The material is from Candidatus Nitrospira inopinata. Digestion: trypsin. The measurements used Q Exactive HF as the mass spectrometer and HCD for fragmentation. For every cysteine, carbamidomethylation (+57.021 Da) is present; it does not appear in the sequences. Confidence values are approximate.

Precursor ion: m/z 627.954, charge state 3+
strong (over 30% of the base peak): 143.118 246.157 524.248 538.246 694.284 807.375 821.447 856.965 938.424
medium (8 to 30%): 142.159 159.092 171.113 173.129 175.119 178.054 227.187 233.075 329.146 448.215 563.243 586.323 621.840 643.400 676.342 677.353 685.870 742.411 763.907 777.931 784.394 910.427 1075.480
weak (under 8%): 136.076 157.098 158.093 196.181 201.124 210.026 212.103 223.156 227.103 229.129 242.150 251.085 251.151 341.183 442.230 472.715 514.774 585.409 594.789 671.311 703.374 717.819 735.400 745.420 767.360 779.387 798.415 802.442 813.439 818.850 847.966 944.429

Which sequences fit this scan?
GSFREVMMHIMDSN[+0.9840]AR (99%)

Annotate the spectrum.
y1-NH3: 158.093
y1: 175.119
y2-NH3: 229.129
y2: 246.157
y4: 448.215
y8++: 472.715
b9++: 538.246
y5: 563.243
b10++: 594.789
b6: 676.342
y6: 694.284
b12++: 717.819
a7: 779.387
b7: 807.375
b14++: 818.850
a8: 910.427
b8: 938.424
y8: 944.429
b9: 1075.480

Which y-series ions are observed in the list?
y1, y2, y4, y5, y6 and y8.

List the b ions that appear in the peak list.
b6, b7, b8, b9, b10, b12 and b14.